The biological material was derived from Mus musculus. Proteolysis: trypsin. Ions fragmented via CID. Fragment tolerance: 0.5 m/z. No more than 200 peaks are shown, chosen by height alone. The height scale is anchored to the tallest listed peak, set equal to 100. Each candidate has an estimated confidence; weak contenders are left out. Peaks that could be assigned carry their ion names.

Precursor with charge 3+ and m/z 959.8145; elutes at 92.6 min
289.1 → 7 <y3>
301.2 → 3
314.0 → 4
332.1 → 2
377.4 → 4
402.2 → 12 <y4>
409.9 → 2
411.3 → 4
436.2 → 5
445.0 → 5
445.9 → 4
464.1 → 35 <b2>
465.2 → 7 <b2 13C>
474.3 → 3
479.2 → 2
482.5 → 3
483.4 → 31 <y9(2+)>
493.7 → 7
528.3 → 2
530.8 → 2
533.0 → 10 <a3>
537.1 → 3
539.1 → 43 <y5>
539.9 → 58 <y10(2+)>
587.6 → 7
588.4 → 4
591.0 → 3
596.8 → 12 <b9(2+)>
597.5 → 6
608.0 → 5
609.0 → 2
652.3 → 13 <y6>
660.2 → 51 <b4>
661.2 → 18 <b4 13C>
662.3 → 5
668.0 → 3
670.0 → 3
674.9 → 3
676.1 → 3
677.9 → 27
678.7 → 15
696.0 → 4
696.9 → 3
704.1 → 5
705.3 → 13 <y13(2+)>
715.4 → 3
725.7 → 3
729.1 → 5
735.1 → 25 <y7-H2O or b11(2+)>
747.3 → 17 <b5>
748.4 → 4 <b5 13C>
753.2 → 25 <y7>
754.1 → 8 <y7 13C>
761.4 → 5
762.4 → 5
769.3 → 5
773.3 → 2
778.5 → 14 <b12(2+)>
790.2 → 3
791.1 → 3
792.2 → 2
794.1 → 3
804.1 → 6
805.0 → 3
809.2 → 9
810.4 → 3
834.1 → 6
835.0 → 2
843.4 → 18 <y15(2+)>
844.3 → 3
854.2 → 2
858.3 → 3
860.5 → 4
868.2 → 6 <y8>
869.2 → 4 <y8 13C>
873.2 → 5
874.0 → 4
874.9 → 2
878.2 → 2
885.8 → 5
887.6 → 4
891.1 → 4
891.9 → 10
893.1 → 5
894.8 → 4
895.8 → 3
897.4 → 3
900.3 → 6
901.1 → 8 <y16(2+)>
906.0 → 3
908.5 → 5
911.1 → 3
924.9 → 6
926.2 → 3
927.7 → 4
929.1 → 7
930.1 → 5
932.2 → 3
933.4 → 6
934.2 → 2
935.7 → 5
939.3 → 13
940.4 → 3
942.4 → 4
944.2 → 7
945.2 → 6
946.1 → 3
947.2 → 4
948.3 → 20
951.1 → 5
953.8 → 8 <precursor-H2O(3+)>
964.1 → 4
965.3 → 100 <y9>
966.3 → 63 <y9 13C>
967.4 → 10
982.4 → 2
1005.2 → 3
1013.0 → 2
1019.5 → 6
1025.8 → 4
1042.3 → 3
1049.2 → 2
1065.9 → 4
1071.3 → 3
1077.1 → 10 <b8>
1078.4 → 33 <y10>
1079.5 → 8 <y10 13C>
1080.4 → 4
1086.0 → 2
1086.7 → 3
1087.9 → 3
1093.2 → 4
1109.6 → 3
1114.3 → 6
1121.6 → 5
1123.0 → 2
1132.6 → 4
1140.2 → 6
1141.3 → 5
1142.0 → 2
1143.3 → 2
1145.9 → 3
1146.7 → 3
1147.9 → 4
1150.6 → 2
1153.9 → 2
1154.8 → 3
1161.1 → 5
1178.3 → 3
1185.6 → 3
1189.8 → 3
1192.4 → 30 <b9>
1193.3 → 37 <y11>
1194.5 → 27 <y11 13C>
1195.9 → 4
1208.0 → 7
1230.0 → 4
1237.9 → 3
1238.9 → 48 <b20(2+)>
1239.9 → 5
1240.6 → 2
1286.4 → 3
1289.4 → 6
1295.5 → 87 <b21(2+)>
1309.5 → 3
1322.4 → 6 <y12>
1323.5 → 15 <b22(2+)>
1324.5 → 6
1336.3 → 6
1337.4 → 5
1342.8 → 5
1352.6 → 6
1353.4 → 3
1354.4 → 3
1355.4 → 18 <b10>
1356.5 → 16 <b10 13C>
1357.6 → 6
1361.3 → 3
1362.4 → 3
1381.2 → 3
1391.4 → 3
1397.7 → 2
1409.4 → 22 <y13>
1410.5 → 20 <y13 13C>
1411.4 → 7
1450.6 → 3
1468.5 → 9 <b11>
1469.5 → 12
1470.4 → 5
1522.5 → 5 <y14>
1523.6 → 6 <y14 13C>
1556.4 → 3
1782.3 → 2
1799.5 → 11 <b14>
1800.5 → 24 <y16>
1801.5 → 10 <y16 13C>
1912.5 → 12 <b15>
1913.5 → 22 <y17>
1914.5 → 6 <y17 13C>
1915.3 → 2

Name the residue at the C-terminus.
Arginine (R).

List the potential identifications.
  (tmt)-AYPVSGC(cam)LDYLSEDLPDTIHIGGR [almost certain, 99%]